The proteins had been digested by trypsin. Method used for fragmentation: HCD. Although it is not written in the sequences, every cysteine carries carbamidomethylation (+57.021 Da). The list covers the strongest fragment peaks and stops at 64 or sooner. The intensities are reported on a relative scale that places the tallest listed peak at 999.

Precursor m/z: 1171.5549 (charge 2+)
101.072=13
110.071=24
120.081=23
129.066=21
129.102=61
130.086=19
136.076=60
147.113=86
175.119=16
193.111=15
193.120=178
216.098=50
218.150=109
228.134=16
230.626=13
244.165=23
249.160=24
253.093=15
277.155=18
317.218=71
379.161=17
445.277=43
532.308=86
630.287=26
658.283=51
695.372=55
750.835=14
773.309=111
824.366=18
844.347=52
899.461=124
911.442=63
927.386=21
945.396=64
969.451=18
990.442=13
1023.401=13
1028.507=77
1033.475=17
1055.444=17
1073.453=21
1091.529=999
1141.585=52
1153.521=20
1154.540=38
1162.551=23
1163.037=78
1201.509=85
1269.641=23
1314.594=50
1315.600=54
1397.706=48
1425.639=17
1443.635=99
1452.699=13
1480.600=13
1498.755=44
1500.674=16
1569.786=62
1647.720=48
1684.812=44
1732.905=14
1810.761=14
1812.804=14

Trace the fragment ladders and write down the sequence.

A precursor at m/z 1171.5549 with charge 2+ means a neutral mass of 2341.095 Da.

The y ladder begins at 19.018 (water plus a proton) and is read from the C-terminus:
y1 147.113: +128.095 = K
y2 218.150: +71.037 = A
y3 317.218: +99.068 = V
y4 445.277: +128.059 = Q
y5 532.308: +87.031 = S
y6 695.372: +163.064 = Y
y8 899.461: +204.089 = a mass that would fit F + G
y9 1028.507: +129.046 = tentatively E
y10 1141.585: +113.078 = L/I
y11 1269.641: +128.056 = Q
y12 1397.706: +128.065 = Q
y13 1498.755: +101.049 = T
y14 1569.786: +71.031 = A
y15 1684.812: +115.026 = D
How far from the last y ion to MH+? 657.29 = a gap, not read here

We read the b series from the N-terminus, starting from a proton (1.007):
b2 277.155: +276.148 = a mass that would fit L/I + Y
b ion 658.283: +381.128 = a gap, not read here
b ion 773.309: +115.026 = D
b ion 844.347: +71.038 = A
b ion 945.396: +101.049 = T
b ion 1073.453: +128.057 = Q
b ion 1201.509: +128.056 = Q
b ion 1314.594: +113.085 = L/I
b ion 1443.635: +129.041 = tentatively E
b ion 1647.720: +204.085 = a mass that would fit F + G

These steps get as far as [276.148 Da][381.128 Da]DATQQL[129.041 Da][204.085 Da]YSQVAK, leaving the gaps open. L stands for leucine or isoleucine, which have the same mass.

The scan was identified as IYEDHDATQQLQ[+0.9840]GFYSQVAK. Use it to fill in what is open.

276.148: IY, 276.147 by calculation
381.128: EDH, 381.128 by calculation
129.041: Q[+0.9840], 129.043 by calculation
204.085: GF, 204.090 by calculation
Total: 2341.086 Da calculated, 2341.095 Da from the precursor.

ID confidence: secure, 99%
Annotated peaks: 101.072 is imm(Q); 110.071 is imm(H); 120.081 is imm(F); 129.102 is y1-H2O; 130.086 is y1-NH3; 136.076 is imm(Y); 147.113 is y1; 216.098 is internal-SQ; 218.150 is y2; 228.134 is internal-QV; 249.160 is a2; 253.093 is internal-DH; 277.155 is b2; 317.218 is y3; 379.161 is internal-YSQ; 445.277 is y4; 532.308 is y5; 630.287 is a5; 658.283 is b5; 695.372 is y6; 750.835 is b13^2; 773.309 is b6; 824.366 is b14^2; 844.347 is b7; 899.461 is y8; 911.442 is y16^2; 927.386 is b8-H2O; 945.396 is b8; 1028.507 is y9; 1033.475 is y18^2; 1055.444 is b9-H2O; 1073.453 is b9; 1141.585 is y10; 1162.551 is parent-H2O^2; 1163.037 is parent-NH3^2; 1201.509 is b10; 1269.641 is y11; 1314.594 is b11; 1315.600 is b11 13C; 1397.706 is y12; 1425.639 is b12-H2O; 1443.635 is b12; 1498.755 is y13; 1569.786 is y14; 1647.720 is b14; 1684.812 is y15